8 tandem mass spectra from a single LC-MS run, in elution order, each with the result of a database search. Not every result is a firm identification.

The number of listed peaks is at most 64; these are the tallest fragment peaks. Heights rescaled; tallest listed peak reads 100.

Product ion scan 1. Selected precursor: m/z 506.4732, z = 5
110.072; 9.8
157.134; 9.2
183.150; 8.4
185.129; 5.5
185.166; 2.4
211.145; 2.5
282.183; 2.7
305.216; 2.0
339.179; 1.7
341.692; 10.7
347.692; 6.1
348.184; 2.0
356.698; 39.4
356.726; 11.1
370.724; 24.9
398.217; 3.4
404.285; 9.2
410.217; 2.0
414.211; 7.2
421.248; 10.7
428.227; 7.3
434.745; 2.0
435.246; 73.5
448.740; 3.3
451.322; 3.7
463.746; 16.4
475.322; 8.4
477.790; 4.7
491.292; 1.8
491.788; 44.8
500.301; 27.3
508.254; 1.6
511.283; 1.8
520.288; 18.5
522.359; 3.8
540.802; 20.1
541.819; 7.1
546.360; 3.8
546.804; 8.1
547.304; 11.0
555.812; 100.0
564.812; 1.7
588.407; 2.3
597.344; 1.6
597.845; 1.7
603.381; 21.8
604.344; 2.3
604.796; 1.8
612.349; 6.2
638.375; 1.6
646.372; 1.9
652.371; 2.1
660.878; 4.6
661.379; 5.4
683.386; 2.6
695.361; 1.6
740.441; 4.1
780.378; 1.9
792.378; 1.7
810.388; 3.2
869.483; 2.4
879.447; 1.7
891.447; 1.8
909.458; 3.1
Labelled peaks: 604.80 is y10++; 404.29 is b1+; 475.32 is b2+; 546.36 is b3+; 603.38 is b4+; 740.44 is b5+; 370.72 is b5++; 869.48 is b6+; 435.25 is b6++; 491.79 is b7++; 555.81 is b8++; 604.34 is b9++; 428.23 is y4-H3PO4+; 356.70 is y6-H3PO4++; 414.21 is y7-H3PO4++; 463.75 is y8-H3PO4++; 520.29 is y9-H3PO4++; 612.35 is y11-H3PO4++; 547.30 is b8-NH3++; 652.37 is b10-NH3++; 157.13 is internal LA-CO; 183.15 is internal PL-CO; 185.13 is internal LA; 211.15 is internal PL; 282.18 is internal PLA; 508.25 is internal HELQ; 110.07 is Imm-H; 305.22 is cleaved tag
Rank 1: [TMTpro]-VAAGHELQPLAIVDQRPS[Phospho]SR (confidence 60%); else [TMTpro]-VAAGHELQPLAIVDQRPSS[Phospho]R (confidence 40%)
The site of the modification is ambiguous.

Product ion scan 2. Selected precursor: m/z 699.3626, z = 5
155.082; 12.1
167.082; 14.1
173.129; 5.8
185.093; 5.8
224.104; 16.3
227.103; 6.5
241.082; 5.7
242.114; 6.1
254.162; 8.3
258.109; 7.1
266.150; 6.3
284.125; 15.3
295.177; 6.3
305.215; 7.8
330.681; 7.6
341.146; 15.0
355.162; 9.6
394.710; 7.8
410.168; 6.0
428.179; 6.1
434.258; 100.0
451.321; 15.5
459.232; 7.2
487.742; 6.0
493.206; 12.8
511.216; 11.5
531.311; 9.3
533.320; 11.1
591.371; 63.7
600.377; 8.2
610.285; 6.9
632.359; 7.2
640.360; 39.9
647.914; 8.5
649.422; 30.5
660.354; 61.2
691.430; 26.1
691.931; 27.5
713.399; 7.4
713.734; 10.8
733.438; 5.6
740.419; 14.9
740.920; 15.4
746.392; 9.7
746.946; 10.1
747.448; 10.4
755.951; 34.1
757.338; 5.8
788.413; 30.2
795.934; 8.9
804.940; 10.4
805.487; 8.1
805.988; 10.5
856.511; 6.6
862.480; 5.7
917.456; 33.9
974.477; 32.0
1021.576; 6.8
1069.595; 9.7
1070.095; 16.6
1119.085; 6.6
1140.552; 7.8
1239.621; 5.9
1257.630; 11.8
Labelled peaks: 451.32 is y1+; 649.42 is y3+; 640.36 is y8++; 740.42 is y10++; 804.94 is y11++; 434.26 is b1+; 531.31 is b2+; 660.35 is b3+; 788.41 is b4+; 917.46 is b5+; 974.48 is b6+; 1257.63 is b9+; 591.37 is y8-H3PO4++; 647.91 is y9-H3PO4++; 691.43 is y10-H3PO4++; 755.95 is y11-H3PO4++; 795.93 is y11-H2O++; 805.49 is y12-H3PO4++; 1069.60 is y18-H3PO4++; 1140.55 is b8-H2O+; 1239.62 is b9-H2O+; 632.36 is a3+; 155.08 is internal GP; 167.08 is internal PS-H2O; 185.09 is internal PS; 224.10 is internal GPS-H2O; 227.10 is internal PE; 242.11 is internal GPS; 254.16 is internal PR; 258.11 is internal EQ; 284.13 is internal EGP; 341.15 is internal PGEG; 355.16 is internal PEQ; 428.18 is internal PGEGS; 305.22 is cleaved tag; 691.93 is y10-H3PO4++ isotope; 740.92 is y10++ isotope; 805.99 is y12-H3PO4++ isotope; 1070.10 is y18-H3PO4++ isotope
Rank 1: [TMTpro]-EPEQEGPSVPGEGSTVESLPRPLS[Phospho]PTK[TMTpro] (confidence 98%)
Elemental formula: C136[13C]14H245N34[15N]4O54P; Calculated mass: 3491.7682 Da; Error: +2.4 ppm; Backbone bonds with an ion: 12 of 26; Order taken from the database: P7-V9, P10-V16, S18-L19, P20-S24, P25-T26

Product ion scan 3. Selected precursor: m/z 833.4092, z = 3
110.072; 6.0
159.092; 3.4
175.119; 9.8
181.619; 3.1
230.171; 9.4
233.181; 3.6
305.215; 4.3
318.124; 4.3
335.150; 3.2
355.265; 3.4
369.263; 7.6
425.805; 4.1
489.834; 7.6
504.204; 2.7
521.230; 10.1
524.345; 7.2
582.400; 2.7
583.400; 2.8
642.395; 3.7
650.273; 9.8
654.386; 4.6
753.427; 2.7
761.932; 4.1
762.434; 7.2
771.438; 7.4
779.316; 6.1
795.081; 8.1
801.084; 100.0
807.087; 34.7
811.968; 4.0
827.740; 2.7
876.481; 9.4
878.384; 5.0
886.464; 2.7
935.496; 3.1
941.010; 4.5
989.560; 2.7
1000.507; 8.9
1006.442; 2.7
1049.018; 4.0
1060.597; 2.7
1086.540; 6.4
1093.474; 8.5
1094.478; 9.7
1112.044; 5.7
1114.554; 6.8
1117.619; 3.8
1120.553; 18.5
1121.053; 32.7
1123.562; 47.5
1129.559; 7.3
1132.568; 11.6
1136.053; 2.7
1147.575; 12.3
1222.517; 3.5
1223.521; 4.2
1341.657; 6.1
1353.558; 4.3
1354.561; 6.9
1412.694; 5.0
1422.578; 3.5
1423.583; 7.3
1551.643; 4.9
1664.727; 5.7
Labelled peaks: 175.12 is y1+; 335.15 is y2+; 521.23 is y3+; 650.27 is y4+; 779.32 is y5+; 878.38 is y6+; 1006.44 is y7+; 1093.47 is y8+; 1222.52 is y9+; 1353.56 is y10+; 369.26 is b1++; 425.81 is b2++; 489.83 is b3++; 318.12 is y2-NH3+; 504.20 is y3-NH3+; 1422.58 is y11-H3PO4+; 524.35 is b4-H3PO4++; 654.39 is b6-H3PO4++; 761.93 is b8-H3PO4++; 827.74 is p-NH3+++; 159.09 is Imm-W; 305.22 is cleaved tag; 762.43 is b8-H3PO4++ isotope; 1094.48 is y8+ isotope; 1223.52 is y9+ isotope; 1354.56 is y10+ isotope
Rank 1: [TMTpro]-K[TMTpro]LQS[Phospho]MESQVEEWC[Carbamidomethyl]R (confidence 99%)
Elemental formula: C91[13C]14H171N24[15N]4O35PS2; Calculated mass: 2497.1992 Da; Error: +2.6 ppm; Backbone bonds with an ion: 13 of 13; Order taken from the database: none

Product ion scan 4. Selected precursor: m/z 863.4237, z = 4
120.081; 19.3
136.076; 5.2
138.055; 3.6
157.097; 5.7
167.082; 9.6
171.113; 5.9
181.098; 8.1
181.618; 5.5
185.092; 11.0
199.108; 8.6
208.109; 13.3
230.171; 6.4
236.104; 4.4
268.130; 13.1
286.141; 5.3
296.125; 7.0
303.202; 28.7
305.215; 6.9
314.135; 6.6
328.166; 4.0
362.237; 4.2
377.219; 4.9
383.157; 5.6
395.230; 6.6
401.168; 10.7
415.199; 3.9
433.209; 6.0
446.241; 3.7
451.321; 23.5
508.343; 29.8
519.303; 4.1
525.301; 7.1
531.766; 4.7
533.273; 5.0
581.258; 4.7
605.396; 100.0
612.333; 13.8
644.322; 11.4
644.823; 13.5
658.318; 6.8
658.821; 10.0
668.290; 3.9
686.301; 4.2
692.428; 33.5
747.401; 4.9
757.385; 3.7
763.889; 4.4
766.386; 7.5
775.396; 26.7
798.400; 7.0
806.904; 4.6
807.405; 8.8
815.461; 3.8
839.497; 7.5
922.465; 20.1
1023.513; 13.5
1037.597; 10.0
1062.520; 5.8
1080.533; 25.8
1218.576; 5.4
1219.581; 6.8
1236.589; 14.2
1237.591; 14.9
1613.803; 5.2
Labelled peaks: 451.32 is y1+; 508.34 is y2+; 605.40 is y3+; 303.20 is y3++; 692.43 is y4+; 839.50 is y5+; 1037.60 is y7+; 519.30 is y7++; 362.24 is b1+; 525.30 is b2+; 612.33 is b3+; 775.40 is b4+; 922.47 is b5+; 1023.51 is b6+; 1080.53 is b7+; 757.39 is b4-H2O+; 1062.52 is b7-H2O+; 1236.59 is b9-H3PO4+; 747.40 is a4+; 157.10 is internal SP-CO; 167.08 is internal SP-H2O; 171.11 is internal TP-CO; 181.10 is internal TP-H2O; 185.09 is internal SP; 199.11 is internal TP; 268.13 is internal PST-H2O; 286.14 is internal PST; 296.13 is internal PSE-H2O; 314.14 is internal PSE; 395.23 is internal PPLS; 401.17 is internal PSES; 433.21 is internal SPTF; 120.08 is Imm-F; 136.08 is Imm-Y; 305.22 is cleaved tag; 1237.59 is b9-H3PO4+ isotope
Rank 1: [TMTpro]-GYSYFTGSS[Phospho]PPLSPSTPSESPTFSPGK[TMTpro] (confidence 45%); else [TMTpro]-GYSYFTGSSPPLS[Phospho]PSTPSESPTFSPGK[TMTpro] (confidence 20%); else [TMTpro]-GYSYFTGSSPPLSPSTPSES[Phospho]PTFSPGK[TMTpro] (confidence 10%); else [TMTpro]-GYSYFTGS[Phospho]SPPLSPSTPSESPTFSPGK[TMTpro] (confidence 10%); else something else (confidence 15%)
The site of the modification is ambiguous.

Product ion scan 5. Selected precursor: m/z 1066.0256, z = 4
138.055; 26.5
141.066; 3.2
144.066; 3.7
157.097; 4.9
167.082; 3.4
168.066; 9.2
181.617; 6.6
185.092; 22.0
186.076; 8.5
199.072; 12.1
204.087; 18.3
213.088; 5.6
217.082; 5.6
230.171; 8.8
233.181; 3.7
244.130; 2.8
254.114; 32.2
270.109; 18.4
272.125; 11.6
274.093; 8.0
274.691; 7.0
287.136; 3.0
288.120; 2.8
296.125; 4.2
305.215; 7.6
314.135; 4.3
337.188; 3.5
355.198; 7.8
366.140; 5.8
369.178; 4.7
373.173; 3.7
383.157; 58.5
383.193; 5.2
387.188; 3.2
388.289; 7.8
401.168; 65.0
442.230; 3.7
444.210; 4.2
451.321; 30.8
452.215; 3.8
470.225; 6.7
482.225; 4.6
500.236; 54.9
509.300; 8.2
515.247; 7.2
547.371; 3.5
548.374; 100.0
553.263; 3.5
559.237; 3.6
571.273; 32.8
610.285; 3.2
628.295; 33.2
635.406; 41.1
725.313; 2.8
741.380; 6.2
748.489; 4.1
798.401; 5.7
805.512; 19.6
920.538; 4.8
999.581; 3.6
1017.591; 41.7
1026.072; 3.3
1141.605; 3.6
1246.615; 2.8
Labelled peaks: 451.32 is y1+; 548.37 is y2+; 274.69 is y2++; 635.41 is y3+; 748.49 is y4+; 805.51 is y5+; 920.54 is y6+; 1017.59 is y7+; 509.30 is y7++; 185.09 is b2+; 272.13 is b3+; 401.17 is b4+; 500.24 is b5+; 571.27 is b6+; 628.30 is b7+; 741.38 is b8+; 798.40 is b9+; 999.58 is y7-H2O+; 1026.07 is y14-NH3++; 1141.61 is y16-NH3++; 167.08 is b2-H2O+; 254.11 is b3-H2O+; 383.16 is b4-H2O+; 482.23 is b5-H2O+; 553.26 is b6-H2O+; 610.29 is b7-H2O+; 157.10 is a2+; 244.13 is a3+; 373.17 is a4+; 199.07 is internal SE-H2O; 213.09 is internal PD; 217.08 is internal SE; 270.11 is internal PDG; 287.14 is internal GAGT; 288.12 is internal ASE; 296.13 is internal PSE-H2O; 314.14 is internal PSE; 355.20 is internal GLSP; 383.19 is internal LPDG; 387.19 is internal ASEV; 470.23 is internal PDGLS; 559.24 is internal PSESSA; 305.22 is cleaved tag
Rank 1: [Acetyl]-AASEVAGLGAGTPS[Phospho]PSESSALC[Carbamidomethyl]ASK[TMTpro]SDESLPDGLSPK[TMTpro] (confidence 30%); else [Acetyl]-AASEVAGLGAGT[Phospho]PSPSESSALC[Carbamidomethyl]ASK[TMTpro]SDESLPDGLSPK[TMTpro] (confidence 15%); else [Acetyl]-AASEVAGLGAGTPSPSES[Phospho]SALC[Carbamidomethyl]ASK[TMTpro]SDESLPDGLSPK[TMTpro] (confidence 5%); else [Acetyl]-AASEVAGLGAGTPSPS[Phospho]ESSALC[Carbamidomethyl]ASK[TMTpro]SDESLPDGLSPK[TMTpro] (confidence 5%); else something else (confidence 45%)
The site of the modification is ambiguous.

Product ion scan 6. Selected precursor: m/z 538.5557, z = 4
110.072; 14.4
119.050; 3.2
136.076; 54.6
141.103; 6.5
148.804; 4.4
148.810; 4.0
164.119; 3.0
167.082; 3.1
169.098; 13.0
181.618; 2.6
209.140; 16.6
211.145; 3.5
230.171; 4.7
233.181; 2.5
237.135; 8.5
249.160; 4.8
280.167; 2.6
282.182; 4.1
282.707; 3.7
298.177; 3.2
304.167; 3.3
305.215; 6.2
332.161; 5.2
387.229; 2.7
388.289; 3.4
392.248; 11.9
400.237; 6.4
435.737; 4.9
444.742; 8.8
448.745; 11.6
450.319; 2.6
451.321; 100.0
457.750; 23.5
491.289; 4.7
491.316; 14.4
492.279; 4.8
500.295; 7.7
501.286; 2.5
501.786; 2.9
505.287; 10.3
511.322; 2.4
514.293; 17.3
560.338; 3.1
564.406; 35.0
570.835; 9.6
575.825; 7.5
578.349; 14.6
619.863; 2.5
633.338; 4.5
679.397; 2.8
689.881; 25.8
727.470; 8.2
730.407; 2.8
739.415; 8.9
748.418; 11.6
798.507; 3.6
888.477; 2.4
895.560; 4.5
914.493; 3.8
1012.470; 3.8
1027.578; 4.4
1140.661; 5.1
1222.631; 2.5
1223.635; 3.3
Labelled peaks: 451.32 is y1+; 564.41 is y2+; 282.71 is y2++; 727.47 is y3+; 798.51 is y4+; 895.56 is y5+; 392.25 is b1+; 491.32 is b2+; 578.35 is b3+; 679.40 is b4+; 560.34 is b3-H2O+; 748.42 is b5-H3PO4+; 1012.47 is b7-H2O+; 141.10 is internal PA-CO; 169.10 is internal PA; 211.15 is internal LP; 280.17 is internal PSI-H2O; 282.18 is internal LPA; 298.18 is internal PSI; 332.16 is internal PAY; 136.08 is Imm-Y; 305.22 is cleaved tag
Rank 1: [TMTpro]-SVSTS[Phospho]PSILPAYLK[TMTpro] (confidence 95%)
Elemental formula: C83[13C]14H162N17[15N]4O30P; Calculated mass: 2150.1885 Da; Error: +2.4 ppm; Backbone bonds with an ion: 9 of 13; Order taken from the database: S5-L9

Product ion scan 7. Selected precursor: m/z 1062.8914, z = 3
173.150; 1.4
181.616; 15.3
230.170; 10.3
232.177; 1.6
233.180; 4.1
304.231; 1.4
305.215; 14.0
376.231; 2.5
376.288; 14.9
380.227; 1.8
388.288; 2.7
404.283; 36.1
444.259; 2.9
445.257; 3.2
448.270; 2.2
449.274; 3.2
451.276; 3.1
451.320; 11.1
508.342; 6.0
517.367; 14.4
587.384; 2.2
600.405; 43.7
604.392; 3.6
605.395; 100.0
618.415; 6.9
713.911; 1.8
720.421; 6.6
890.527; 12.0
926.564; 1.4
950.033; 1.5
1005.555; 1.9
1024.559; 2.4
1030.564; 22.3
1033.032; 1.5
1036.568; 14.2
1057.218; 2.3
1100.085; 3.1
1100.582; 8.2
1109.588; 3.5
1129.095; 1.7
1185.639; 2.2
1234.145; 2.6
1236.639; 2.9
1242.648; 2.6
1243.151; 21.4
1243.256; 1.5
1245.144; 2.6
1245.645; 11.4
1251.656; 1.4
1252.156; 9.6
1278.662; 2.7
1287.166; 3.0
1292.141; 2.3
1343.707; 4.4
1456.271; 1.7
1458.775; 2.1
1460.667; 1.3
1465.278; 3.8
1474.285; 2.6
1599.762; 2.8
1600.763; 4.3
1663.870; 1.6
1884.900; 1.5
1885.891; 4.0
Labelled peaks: 451.32 is y1+; 508.34 is y2+; 605.40 is y3+; 720.42 is y4+; 890.53 is y6+; 1005.56 is y7+; 1278.66 is y9+; 1245.14 is y20++; 404.28 is b1+; 517.37 is b2+; 587.38 is y3-H2O+; 600.41 is b3-H3PO4+; 926.56 is b6-H3PO4+; 1236.64 is b8-H2O+; 713.91 is b10-H3PO4++; 1100.09 is b17-H3PO4++; 1242.65 is b20-H3PO4++; 376.29 is a1+; 1057.22 is p-NH3+++; 305.22 is cleaved tag
Rank 1: [TMTpro]-VLT[Phospho]PTQVMNRPSSISWDGLDPGK[TMTpro] (confidence 60%); else [TMTpro]-VLTPT[Phospho]QVMNRPSSISWDGLDPGK[TMTpro] (confidence 35%)
The site of the modification is ambiguous.

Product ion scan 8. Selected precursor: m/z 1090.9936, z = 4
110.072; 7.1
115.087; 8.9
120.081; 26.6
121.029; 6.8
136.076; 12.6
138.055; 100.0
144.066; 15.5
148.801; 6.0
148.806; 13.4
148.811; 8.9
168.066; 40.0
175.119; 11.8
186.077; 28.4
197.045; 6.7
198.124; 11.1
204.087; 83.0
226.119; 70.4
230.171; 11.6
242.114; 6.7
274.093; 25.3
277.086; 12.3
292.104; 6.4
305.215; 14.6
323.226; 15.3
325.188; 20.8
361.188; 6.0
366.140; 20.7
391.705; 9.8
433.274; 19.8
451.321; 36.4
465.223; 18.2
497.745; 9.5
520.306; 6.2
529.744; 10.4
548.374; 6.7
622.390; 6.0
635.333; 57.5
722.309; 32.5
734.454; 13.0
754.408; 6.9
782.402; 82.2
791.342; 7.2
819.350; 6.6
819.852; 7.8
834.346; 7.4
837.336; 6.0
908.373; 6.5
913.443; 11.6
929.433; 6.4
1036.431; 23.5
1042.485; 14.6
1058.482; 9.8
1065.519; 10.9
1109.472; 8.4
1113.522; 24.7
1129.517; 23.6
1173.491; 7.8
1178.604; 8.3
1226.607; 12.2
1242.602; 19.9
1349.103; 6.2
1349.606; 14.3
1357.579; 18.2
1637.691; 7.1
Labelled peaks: 175.12 is y1+; 722.31 is y6+; 837.34 is y7+; 908.37 is y8+; 1036.43 is y10+; 1173.49 is y11+; 1357.58 is y13+; 433.27 is b1+; 520.31 is b2+; 635.33 is b3+; 782.40 is b4+; 913.44 is b5+; 1042.49 is b6+; 1113.52 is b7+; 1226.61 is b8+; 1637.69 is y17-H3PO4+; 819.35 is y17-H3PO4++; 754.41 is a4+; 242.11 is internal PGS; 325.19 is internal PQV; 110.07 is Imm-H; 120.08 is Imm-F; 305.22 is cleaved tag; 819.85 is y17-H3PO4++ isotope
Rank 1: [TMTpro]-QSDFMEALPQVPGSFM[Oxidation]EGQLLGPGS[Phospho]PSHGAADC[Carbamidomethyl]GGC[Carbamidomethyl]LR (confidence 80%); else [TMTpro]-QSDFM[Oxidation]EALPQVPGS[Phospho]FMEGQLLGPGSPSHGAADC[Carbamidomethyl]GGC[Carbamidomethyl]LR (confidence 10%)
The site of the modification is ambiguous.

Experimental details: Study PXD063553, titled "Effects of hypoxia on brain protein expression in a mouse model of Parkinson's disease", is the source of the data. Species: Mus musculus. Proteins were proteolysed with trypsin. Fragmented using HCD.